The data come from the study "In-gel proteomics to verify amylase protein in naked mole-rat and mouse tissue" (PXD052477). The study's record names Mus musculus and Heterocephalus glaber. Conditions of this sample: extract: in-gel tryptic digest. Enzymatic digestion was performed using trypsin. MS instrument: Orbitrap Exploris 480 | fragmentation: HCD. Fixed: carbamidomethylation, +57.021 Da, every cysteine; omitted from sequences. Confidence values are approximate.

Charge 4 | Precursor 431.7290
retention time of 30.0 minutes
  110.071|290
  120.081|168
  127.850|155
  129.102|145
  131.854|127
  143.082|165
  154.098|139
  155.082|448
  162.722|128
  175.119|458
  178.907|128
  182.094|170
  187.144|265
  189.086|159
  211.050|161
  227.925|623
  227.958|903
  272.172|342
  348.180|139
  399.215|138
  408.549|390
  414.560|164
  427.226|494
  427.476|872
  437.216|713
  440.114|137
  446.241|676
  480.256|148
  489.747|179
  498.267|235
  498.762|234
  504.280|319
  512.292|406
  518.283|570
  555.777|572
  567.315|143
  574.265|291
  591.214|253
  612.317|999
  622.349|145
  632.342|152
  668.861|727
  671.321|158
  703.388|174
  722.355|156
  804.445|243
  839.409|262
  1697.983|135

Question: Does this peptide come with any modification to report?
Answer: No, none.

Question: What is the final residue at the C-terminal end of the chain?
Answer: The residue is arginine (R).

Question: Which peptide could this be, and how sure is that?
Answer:
* QASTLIDRPAPHFDR [0.99]

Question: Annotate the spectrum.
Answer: 175.119 -> y1, 437.216 -> y3, 574.265 -> y4, 671.321 -> y5, 839.409 -> y7, 498.267 -> y8++, 555.777 -> y9++, 612.317 -> y10++, 408.549 -> y10+++, 668.861 -> y11++, 446.241 -> y11+++, 489.747 -> y8-NH3++, 182.094 -> b2-H2O, 518.283 -> b10-H2O++, 427.226 -> precursor-H2O++++, 427.476 -> precursor-NH3++++, 189.086 -> internal ST, 110.071 -> H immonium, 120.081 -> F immonium